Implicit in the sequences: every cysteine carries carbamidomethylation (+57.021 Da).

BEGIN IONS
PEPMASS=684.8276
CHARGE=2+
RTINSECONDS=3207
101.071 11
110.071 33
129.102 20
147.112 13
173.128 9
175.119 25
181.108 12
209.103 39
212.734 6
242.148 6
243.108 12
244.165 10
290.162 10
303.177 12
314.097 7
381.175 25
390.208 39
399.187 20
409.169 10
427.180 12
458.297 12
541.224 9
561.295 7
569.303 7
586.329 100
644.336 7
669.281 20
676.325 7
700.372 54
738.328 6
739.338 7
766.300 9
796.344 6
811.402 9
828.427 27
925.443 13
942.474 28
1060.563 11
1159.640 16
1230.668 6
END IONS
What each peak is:
  101.071 immonium Q
  175.119 y1
  243.108 NQ internal
  303.177 y2
  314.097 b3
  390.208 y3
  399.187 a4
  409.169 b4-H2O
  427.180 b4
  541.224 b5
  569.303 y5-NH3
  586.329 y5
  669.281 b6
  700.372 y6
  766.300 b7-NH3
  811.402 y7-NH3
  828.427 y7
  925.443 y8-NH3
  942.474 y8
Candidate peptides:
- [-17.0265]-QDSLNQNPVSQR (prob. 99%)
Mods: cyclisation to pyroglutamate on the N-terminus | Theoretical neutral mass: 1367.6430 Da | Precursor error: -1.7 ppm | Matched intensity: 61% | Cleavages seen: 8 of 11 | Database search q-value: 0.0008 | Order not shown by the fragments: Q1-S3, P8-V9

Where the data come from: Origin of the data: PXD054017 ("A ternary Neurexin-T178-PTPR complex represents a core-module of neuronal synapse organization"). Species in the dataset: Mus musculus and Rattus norvegicus. Enzyme used for proteolysis: trypsin. Fragmentation technique: HCD.